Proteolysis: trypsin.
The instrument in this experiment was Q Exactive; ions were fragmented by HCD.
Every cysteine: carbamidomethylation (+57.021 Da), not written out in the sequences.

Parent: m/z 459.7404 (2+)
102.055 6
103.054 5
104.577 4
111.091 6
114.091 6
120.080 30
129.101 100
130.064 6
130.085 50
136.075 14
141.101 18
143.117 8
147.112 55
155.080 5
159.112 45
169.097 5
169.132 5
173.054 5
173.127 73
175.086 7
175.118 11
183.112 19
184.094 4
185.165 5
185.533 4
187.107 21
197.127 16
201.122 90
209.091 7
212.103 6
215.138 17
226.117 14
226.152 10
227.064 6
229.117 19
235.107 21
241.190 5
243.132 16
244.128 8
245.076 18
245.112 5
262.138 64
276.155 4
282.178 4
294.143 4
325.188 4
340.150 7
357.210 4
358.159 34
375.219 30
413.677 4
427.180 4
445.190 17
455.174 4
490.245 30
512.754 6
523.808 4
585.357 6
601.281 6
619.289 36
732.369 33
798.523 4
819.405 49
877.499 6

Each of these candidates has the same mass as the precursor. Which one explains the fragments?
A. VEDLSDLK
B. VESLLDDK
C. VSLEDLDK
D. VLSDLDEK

The answer is C, VSLEDLDK. Matching b and y ions: 4 for A, 5 for B, 8 for C and 4 for D.

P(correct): 0.99
Assignments: {"imm. E": 102.055, "y1-H2O+": 129.101, "y1-NH3+": 130.085, "y1+": 147.112, "a2+": 159.112, "b2-H2O+": 169.097, "b2+": 187.107, "y2-H2O+": 244.128, "y2-NH3+": 245.112, "y2+": 262.138, "b3-H2O+": 282.178, "internal-LED-H2O": 340.150, "y3-H2O+": 357.210, "internal-LED": 358.159, "y3+": 375.219, "internal-SLED": 445.190, "y4+": 490.245, "y5-H2O+": 601.281, "y5+": 619.289, "y6+": 732.369, "y7+": 819.405}